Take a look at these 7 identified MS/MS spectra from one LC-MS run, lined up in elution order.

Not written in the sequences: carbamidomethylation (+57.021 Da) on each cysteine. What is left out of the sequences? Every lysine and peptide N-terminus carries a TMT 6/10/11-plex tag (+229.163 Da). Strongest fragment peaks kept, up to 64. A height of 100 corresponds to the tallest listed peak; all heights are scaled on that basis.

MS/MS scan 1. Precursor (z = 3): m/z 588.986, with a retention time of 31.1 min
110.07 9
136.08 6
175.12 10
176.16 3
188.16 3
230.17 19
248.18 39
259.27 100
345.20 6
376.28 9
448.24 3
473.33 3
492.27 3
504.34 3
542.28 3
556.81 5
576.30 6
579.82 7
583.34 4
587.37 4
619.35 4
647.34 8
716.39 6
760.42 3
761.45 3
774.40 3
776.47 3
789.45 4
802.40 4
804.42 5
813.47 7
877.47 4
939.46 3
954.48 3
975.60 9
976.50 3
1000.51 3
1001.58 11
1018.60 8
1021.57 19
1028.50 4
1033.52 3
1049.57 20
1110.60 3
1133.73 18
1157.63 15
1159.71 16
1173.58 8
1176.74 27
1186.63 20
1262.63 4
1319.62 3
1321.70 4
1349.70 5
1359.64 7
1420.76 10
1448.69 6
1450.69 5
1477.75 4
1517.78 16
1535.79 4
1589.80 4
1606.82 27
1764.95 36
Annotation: 230.17 intact tag, 376.28 y1, 448.24 b2, 504.34 y2, 576.30 b3, 583.34 b4-CH4SO, 587.37 y3-CH4SO, 619.35 a4, 647.34 b4, 760.42 b5, 813.47 y5-CH4SO, 877.47 y5, 1764.95 prec
Best candidate: AM[+15.9949]QALQPEM[+15.9949]QK, 90%
Intensity explained: 17%
Order not shown by the fragments: A1-M2, P7-M9

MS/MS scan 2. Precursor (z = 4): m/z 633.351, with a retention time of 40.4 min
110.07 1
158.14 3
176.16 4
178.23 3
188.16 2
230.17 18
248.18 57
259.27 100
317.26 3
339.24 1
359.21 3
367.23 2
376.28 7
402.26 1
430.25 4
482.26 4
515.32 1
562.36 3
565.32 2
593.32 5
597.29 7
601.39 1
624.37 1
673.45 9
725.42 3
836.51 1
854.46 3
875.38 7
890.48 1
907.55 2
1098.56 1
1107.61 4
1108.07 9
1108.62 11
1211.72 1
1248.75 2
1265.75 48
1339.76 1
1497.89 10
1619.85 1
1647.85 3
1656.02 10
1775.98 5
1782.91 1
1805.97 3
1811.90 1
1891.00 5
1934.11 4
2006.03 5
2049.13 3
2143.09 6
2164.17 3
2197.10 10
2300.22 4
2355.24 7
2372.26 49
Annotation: 110.07 imm H, 230.17 intact tag, 339.24 a1, 367.23 b1, 376.28 y1, 482.26 b2, 562.36 y2, 597.29 b3, 725.42 y3, 854.46 y4, 875.38 b5, 1211.72 y5, 1656.02 y7, 1805.97 b9, 1934.11 y9, 2049.13 y10, 2164.17 y11
Best candidate: HDDYDSKKEYWK, 90%
Intensity explained: 17%
Order not shown by the fragments: Y4-D5, S6-K7
Likely also present: EAYPSIK (2+), giving 430.25 b2, 593.32 b3, 673.45 y4, 836.51 y5, 890.48 b6, 907.55 y6

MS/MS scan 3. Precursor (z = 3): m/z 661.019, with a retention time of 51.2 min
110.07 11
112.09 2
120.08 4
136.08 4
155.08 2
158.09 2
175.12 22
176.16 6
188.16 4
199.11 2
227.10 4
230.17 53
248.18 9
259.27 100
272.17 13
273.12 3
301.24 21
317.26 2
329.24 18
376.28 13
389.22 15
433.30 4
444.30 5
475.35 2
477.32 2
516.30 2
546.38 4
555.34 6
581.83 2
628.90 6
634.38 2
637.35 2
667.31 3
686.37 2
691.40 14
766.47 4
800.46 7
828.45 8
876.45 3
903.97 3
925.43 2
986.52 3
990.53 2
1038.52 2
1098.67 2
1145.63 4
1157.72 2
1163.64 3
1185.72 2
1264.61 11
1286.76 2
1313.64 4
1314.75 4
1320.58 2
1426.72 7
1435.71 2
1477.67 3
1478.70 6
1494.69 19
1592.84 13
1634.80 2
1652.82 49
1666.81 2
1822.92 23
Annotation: 112.09 imm R-NH3, 136.08 imm Y, 158.09 y1-NH3, 175.12 y1, 230.17 intact tag, 273.12 y2-NH3, 301.24 a1, 329.24 b1, 389.22 y3, 555.34 b3, 667.31 y5, 800.46 a5, 828.45 b5, 903.97 b11(2+), 986.52 PELCKE internal, 1157.72 a6, 1185.72 b6, 1286.76 a7, 1313.64 y8, 1314.75 b7, 1426.72 y9, 1592.84 b9, 1634.80 y11-H2O, 1652.82 y11
Best candidate: VPELCKEYDVDR, 99%
Intensity explained: 45%
Order not shown by the fragments: P2-E3, Y8-D9, V10-D11

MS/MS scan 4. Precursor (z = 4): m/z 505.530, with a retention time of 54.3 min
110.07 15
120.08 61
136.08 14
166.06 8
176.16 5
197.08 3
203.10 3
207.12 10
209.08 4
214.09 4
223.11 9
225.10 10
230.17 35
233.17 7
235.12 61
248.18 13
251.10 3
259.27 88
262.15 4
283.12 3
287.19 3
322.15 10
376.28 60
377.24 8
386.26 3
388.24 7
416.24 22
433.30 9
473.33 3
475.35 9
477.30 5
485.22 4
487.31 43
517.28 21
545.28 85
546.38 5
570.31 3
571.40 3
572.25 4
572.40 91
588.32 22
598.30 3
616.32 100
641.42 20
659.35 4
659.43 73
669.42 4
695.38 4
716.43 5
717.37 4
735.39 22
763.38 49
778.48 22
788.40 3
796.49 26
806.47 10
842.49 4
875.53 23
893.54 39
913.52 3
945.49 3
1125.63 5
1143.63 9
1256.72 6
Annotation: 110.07 imm H, 120.08 imm F, 136.08 imm Y, 207.12 PH-CO internal, 223.11 SY-CO internal, 225.10 HS internal, 230.17 intact tag, 235.12 PH internal, 251.10 SY internal, 287.19 b1, 322.15 PHS internal, 376.28 y1, 388.24 a2, 416.24 b2, 475.35 y2, 485.22 SYPH internal, 517.28 a3, 545.28 b3, 572.40 y3, 588.32 a4, 598.30 b4-H2O, 616.32 b4, 641.42 y4-H2O, 659.43 y4, 735.39 a5, 763.38 b5, 778.48 y5-H2O, 796.49 y5, 875.53 y6-H2O, 893.54 y6, 945.49 b7-H2O, 1125.63 y8-H2O, 1143.63 y8, 1256.72 y9
Best candidate: GEEAFISYPHSPVK, 99%
Intensity explained: 78%
Order not shown by the fragments: S7-Y8

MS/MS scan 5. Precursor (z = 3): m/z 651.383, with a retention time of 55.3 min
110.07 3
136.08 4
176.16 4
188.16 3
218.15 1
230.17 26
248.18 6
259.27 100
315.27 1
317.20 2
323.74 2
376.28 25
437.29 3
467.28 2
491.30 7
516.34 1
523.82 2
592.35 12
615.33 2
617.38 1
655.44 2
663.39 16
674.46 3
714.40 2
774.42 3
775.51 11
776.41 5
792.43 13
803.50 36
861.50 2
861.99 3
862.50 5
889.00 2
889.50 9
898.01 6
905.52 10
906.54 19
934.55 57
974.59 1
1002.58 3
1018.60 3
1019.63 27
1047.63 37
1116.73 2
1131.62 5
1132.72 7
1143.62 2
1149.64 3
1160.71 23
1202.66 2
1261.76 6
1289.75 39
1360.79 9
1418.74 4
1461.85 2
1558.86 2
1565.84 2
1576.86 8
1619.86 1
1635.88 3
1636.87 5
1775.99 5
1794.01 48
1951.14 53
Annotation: 230.17 intact tag, 317.20 b1, 376.28 y1, 491.30 y2, 592.35 y3, 663.39 y4, 674.46 b2, 774.42 y5-H2O, 775.51 a3, 792.43 y5, 803.50 b3, 905.52 y6, 934.55 b4, 1018.60 y7, 1019.63 a5, 1047.63 b5, 1131.62 y8-H2O, 1132.72 a6, 1149.64 y8, 1160.71 b6, 1261.76 a7, 1289.75 b7, 1360.79 b8, 1461.85 b9, 1558.86 b10-H2O, 1576.86 b10
Best candidate: SKEMILEATDK, 99%
Intensity explained: 55%
Order not shown by the fragments: none

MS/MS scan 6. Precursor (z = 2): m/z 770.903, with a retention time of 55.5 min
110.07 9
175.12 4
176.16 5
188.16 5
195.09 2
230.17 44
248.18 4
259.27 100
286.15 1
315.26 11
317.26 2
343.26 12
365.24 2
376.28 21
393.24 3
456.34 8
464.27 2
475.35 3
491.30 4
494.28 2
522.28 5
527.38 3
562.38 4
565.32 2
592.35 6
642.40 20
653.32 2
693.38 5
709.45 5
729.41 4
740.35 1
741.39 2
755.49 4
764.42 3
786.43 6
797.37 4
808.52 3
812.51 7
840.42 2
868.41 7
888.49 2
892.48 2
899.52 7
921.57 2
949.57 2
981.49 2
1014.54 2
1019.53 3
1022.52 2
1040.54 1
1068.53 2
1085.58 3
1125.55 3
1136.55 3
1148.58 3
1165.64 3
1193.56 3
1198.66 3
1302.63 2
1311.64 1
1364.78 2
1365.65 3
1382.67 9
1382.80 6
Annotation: 175.12 y1, 230.17 intact tag, 286.15 y2-NH3, 365.24 a1, 393.24 b1, 494.28 a2, 522.28 b2, 653.32 b3, 740.35 b4, 797.37 b5, 840.42 a6, 868.41 b6, 888.49 y9, 981.49 b7, 1019.53 y10, 1068.53 b8, 1125.55 b9, 1148.58 y11
Best candidate: YEMSGALSGLQR, 90%
Intensity explained: 23%
Order not shown by the fragments: L10-Q11
Likely also present: ILADLGHTDK (2+), giving 376.28 y1, 456.34 b2, 491.30 y2, 527.38 b3, 592.35 y3, 642.40 b4, 729.41 y4, 755.49 b5, 786.43 y5, 812.51 b6, 899.52 y6, 949.57 b7, 1014.54 y7, 1085.58 y8, 1165.64 b9, 1198.66 y9

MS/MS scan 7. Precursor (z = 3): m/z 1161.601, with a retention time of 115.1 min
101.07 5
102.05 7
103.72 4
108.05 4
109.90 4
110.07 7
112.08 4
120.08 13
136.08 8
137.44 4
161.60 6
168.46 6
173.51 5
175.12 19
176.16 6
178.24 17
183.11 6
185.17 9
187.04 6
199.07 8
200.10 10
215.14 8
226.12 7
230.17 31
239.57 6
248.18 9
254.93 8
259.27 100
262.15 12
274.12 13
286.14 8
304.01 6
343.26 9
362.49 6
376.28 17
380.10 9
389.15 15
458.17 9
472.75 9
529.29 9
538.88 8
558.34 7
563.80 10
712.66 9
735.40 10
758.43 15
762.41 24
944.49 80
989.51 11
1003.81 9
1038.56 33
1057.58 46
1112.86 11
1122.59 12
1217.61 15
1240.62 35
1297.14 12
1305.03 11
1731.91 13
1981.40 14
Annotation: 101.07 imm Q, 102.05 imm E, 136.08 imm Y, 175.12 y1, 230.17 intact tag, 262.15 y2, 343.26 b1, 389.15 CID internal, 558.34 b3, 758.43 b5, 762.41 y7, 944.49 b7, 1038.56 y9, 1057.58 b8, 1217.61 b9, 1240.62 y11
Best candidate: ISQAEGEICIDSVAQIVTVSDYIGQTITSR, 90%
Intensity explained: 43%
Order not shown by the fragments: S2-Q3, A4-E5, G6-E7, I10-V19, S20-D21, Y22-I23, G24-T28

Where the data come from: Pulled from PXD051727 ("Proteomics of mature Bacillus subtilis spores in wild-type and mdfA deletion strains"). Organism of origin: Bacillus subtilis PY79. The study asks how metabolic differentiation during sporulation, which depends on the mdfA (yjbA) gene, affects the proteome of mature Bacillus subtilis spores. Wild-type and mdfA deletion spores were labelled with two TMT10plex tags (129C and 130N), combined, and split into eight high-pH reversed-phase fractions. Conditions of this sample: strain: PY79; material: mature spores; extract: high pH reversed-phase peptide fraction; fraction: 4. Proteolysis was carried out with trypsin. Data acquired on Orbitrap Fusion.